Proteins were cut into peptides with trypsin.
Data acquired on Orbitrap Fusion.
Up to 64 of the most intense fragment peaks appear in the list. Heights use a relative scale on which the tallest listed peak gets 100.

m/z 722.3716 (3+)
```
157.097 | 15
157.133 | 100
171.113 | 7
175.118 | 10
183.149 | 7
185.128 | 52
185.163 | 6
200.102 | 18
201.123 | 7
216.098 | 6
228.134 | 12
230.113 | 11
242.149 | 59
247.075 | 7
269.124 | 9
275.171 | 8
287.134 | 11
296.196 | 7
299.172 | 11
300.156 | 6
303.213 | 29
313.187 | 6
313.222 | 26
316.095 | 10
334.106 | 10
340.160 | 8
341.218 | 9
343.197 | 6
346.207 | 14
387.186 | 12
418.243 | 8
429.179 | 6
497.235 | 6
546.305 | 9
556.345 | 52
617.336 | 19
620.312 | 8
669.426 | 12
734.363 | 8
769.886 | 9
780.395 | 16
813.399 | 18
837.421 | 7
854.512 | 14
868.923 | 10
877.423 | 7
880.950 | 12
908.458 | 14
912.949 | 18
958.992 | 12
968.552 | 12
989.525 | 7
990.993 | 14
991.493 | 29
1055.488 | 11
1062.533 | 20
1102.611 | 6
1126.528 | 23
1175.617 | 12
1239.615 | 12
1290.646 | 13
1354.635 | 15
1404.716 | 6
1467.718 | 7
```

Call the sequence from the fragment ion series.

The precursor at m/z 722.3716 with charge 3+ has a neutral mass of 2164.093 Da.

y series, reading in from the C-terminus, initial value water plus a proton (19.018):
y2 303.213: +284.195 = a gap that could be K + R
y3 418.243: +115.030 = D
y4 546.305: +128.062 = Q
y5 617.336: +71.031 = A
y6 780.395: +163.059 = Y
y7 908.458: +128.063 = Q
y8 1055.488: +147.030 = M(+15.99)
y9 1126.528: +71.040 = A
y10 1239.615: +113.087 = L/I
y11 1354.635: +115.020 = D
y12 1467.718: +113.083 = L/I
Delta mass, final y ion to intact peptide (MH+): 697.38 = unidentified residues

b-ion series, N-terminus onward, starting at 1.007 (a proton):
b2 185.128: +184.121 = a gap that could be A + L/I
b3 242.149: +57.021 = G
b4 341.218: +99.069 = V

From b 341.218, y 1467.718 and the neutral mass: 357.17 = unidentified residues

These singly charged ions give only part of the sequence: {184.121}GV{357.17}LDLAM(ox)QYAQD{284.195}. Each L may be isoleucine.

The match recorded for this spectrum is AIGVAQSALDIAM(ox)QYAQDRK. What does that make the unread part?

The gap of 184.121 is AI, calculated 184.121.
The gap of 357.17 is AQSA, calculated 357.165.
The gap of 284.195 is RK, calculated 284.196.
Calculated mass 2164.095 Da; observed 2164.093 Da.

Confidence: secure
Labelled peaks:
157.097: internal GV
157.133: a(2)+
171.113: internal IG
185.128: b(2)+
200.102: internal AQ
216.098: internal QS
228.134: internal GVA
242.149: b(3)+
269.124: internal AQS-H2O
287.134: internal AQS
299.172: internal VAQ
300.156: internal ALD
303.213: y(2)+
313.222: a(4)+
341.218: b(4)+
387.186: internal SALD
418.243: y(3)+
546.305: y(4)+
617.336: y(5)+
620.312: y(10)++
734.363: y(12)++
769.886: y(13)++
780.395: y(6)+
813.399: y(14)++
868.923: y(15)-NH3++
877.423: y(15)++
880.950: y(16)-CH4SO++
908.458: y(7)+
912.949: y(16)++
958.992: y(18)-CH4SO++
990.993: y(18)++
991.493: y(8)-CH4SO+
1055.488: y(8)+
1062.533: y(9)-CH4SO+
1126.528: y(9)+
1175.617: y(10)-CH4SO+
1239.615: y(10)+
1290.646: y(11)-CH4SO+
1354.635: y(11)+
1467.718: y(12)+